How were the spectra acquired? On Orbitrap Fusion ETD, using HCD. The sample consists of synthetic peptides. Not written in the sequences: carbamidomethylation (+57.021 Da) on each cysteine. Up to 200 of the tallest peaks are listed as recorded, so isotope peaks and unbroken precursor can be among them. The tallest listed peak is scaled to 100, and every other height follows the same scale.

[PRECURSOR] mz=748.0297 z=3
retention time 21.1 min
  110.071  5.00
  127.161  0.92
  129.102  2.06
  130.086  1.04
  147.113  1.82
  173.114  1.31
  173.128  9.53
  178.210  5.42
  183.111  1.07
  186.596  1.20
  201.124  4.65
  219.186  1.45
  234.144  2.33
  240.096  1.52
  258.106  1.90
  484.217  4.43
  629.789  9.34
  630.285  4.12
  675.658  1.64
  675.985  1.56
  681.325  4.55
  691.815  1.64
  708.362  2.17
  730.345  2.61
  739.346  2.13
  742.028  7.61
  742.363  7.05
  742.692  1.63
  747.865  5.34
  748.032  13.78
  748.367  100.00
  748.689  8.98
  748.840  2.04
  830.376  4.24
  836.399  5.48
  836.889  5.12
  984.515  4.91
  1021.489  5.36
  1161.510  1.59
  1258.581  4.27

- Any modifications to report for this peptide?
  No reportable modification.

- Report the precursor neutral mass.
  Taking the proton mass 1.00728 off the m/z and then multiplying by 3 gives 2241.067 Da.

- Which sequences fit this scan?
  1. TVEQLHYIPGHHTCYTASK (confidence 99%)

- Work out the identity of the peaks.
  * 147.113 = y1 +K
* 234.144 = y2 +S
* 830.376 = y7
* 484.217 = y8(2+) +H
* 1161.510 = y10 +GH
* 1258.581 = y11 +P
* 629.789 = y11(2+)
* 836.399 = y14(2+) +HYI
* 1021.489 = y17(2+) +EQL
* 681.325 = y17(3+)
* 201.124 = b2 +TV
* 708.362 = b6
* 984.515 = b8 +YI
* 129.102 = y1-18
* 130.086 = y1-17
* 183.111 = b2-18
* 173.128 = a2
* 742.028 = prec-18(3+)
* 748.032 = prec(3+)
* 240.096 = internal EQ-18
* 258.106 = internal EQ
* 110.071 = imm. H
* 630.285 = y11(2+) 13C
* 742.363 = prec-18(3+) 13C
* 742.692 = prec-18(3+) 13C2
* 836.889 = y14(2+) 13C